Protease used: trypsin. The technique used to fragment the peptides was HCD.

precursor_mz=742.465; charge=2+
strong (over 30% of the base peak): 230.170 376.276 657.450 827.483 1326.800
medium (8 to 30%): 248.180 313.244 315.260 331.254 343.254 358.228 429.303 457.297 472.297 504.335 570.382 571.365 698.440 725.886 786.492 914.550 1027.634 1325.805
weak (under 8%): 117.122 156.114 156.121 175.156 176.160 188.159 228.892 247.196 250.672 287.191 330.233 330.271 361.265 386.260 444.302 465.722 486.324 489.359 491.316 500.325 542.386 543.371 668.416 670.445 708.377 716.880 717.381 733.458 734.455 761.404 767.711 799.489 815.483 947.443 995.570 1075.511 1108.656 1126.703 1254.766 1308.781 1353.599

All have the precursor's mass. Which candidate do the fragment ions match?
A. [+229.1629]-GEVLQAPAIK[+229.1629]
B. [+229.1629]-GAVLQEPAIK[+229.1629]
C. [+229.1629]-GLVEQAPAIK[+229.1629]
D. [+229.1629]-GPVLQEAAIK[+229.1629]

(B)
The number of matched b and y ions is 7 for A, 15 for B, 7 for C and 5 for D.

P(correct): 0.99
Annotation: 230.170 is intact tag, 657.450 is y(4)+, 827.483 is b(6)+, 376.276 is y(1)+, 457.297 is b(3)+, 570.382 is b(4)+, 698.440 is b(5)+, 358.228 is b(2)+, 1027.634 is y(7)+, 786.492 is y(5)+, 914.550 is y(6)+, 429.303 is a(3)+, 489.359 is y(2)+, 330.233 is a(2)+, 995.570 is b(8)+, 1108.656 is b(9)+, 799.489 is a(6)+, 1126.703 is y(8)+, 287.191 is b(1)+, 543.371 is y(3)-NH3+, 733.458 is p-H2O++, 670.445 is a(5)+, 542.386 is y(3)-H2O+